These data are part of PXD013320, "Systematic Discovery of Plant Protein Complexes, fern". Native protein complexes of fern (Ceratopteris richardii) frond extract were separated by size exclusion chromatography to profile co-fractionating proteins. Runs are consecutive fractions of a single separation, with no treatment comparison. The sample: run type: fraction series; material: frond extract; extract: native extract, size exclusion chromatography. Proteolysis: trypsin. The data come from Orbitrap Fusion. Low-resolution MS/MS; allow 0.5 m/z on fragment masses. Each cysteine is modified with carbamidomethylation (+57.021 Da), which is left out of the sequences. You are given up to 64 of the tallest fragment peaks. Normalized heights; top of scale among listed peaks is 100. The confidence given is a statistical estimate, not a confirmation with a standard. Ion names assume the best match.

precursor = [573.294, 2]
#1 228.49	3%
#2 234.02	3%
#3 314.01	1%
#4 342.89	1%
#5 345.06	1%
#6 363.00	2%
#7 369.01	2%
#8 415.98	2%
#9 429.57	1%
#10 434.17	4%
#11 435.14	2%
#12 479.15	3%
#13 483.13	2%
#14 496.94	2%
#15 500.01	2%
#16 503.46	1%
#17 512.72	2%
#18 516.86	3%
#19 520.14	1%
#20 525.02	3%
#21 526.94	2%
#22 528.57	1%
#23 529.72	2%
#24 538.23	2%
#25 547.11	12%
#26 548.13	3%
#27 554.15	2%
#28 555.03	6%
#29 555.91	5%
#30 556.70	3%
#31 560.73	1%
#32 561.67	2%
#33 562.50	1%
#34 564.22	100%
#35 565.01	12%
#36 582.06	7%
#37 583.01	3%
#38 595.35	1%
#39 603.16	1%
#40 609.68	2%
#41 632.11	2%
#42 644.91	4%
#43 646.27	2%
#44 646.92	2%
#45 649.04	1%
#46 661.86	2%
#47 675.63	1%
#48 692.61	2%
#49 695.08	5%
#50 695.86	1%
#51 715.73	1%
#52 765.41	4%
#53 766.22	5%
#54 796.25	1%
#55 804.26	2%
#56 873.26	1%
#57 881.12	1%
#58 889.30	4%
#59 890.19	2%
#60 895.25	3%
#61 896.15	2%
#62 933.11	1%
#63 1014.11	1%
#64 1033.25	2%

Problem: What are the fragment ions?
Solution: {"234.02": "y2 +SK", "434.17": "y4 +AE", "547.11": "y5 +L", "889.30": "y8 +ENV", "369.01": "b3-NH3", "483.13": "b4-NH3", "582.06": "b5-NH3", "695.08": "b6-NH3", "765.41": "b7-H2O", "766.22": "b7-NH3", "895.25": "b8-NH3", "564.22": "prec-H2O++", "548.13": "y5 isotope", "583.01": "b5-NH3 isotope", "890.19": "y8 isotope"}

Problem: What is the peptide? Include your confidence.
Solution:
1. QQENVLAESK	secure

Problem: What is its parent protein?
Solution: Tubulin-specific chaperone A (KP509_02G029100, A0A8T2VFQ7), residues 51 to 60.

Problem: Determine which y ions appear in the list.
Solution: y2, y4, y5 and y8.

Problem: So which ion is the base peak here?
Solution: What appears at m/z 564.22 is prec-H2O++, namely the whole peptide after loss of water.